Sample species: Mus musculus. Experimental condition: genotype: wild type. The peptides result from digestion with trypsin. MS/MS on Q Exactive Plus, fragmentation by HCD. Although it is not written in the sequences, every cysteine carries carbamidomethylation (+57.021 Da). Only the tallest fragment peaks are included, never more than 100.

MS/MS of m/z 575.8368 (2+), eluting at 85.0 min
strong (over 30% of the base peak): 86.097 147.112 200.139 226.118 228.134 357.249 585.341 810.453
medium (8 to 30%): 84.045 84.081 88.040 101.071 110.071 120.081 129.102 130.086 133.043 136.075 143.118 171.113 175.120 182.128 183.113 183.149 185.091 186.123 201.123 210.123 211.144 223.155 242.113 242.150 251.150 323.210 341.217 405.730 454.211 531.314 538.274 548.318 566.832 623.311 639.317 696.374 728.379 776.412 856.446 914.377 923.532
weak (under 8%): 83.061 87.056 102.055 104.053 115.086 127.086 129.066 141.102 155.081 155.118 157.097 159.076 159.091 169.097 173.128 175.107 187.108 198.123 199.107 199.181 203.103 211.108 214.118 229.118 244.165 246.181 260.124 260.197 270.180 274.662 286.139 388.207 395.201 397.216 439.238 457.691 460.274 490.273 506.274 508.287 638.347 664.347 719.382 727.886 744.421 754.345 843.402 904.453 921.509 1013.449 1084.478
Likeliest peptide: QVLPQPMPIK [0.99]
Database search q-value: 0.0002
Protein match: Rabphilin-3A (Rph3a, P47708)
Location: 161-170
Taxon: Mus musculus
Order not shown by the fragments: Q1-V2, P4-Q5, P6-M7
Marked peaks: 84.045 = immonium Q-NH3, 84.081 = immonium K-NH3, 86.097 = immonium L/I, 101.071 = a1+, 104.053 = immonium M, 129.102 = y1-H2O+, 130.086 = y1-NH3+, 147.112 = y1+, 183.149 = int. LP-CO, 198.123 = int. PQ-CO, 200.139 = a2+, 210.123 = b2-H2O+, 211.108 = b2-NH3+, 211.144 = int. LP, 226.118 = int. PQ, 228.134 = b2+, 260.197 = y2+, 323.210 = b3-H2O+, 341.217 = b3+, 357.249 = y3+, 397.216 = y7-NH3++, 405.730 = y7++, 439.238 = int. PMPI, 454.211 = int. PQPM, 548.318 = b5-H2O+, 566.832 = precursor-H2O++, 585.341 = y5+, 664.347 = int. PQPMPI, 696.374 = y6-NH3+, 776.412 = b7-H2O+, 810.453 = y7+, 923.532 = y8+
Likely also present: TTGLVGLAVCDTPHER [z=3] - 175.120 = y1+, 203.103 = b2+, 260.124 = b3+, 538.274 = y4+, 639.317 = y5+, 754.345 = y6+, 914.377 = y7+, 1013.449 = y8+, 1084.478 = y9+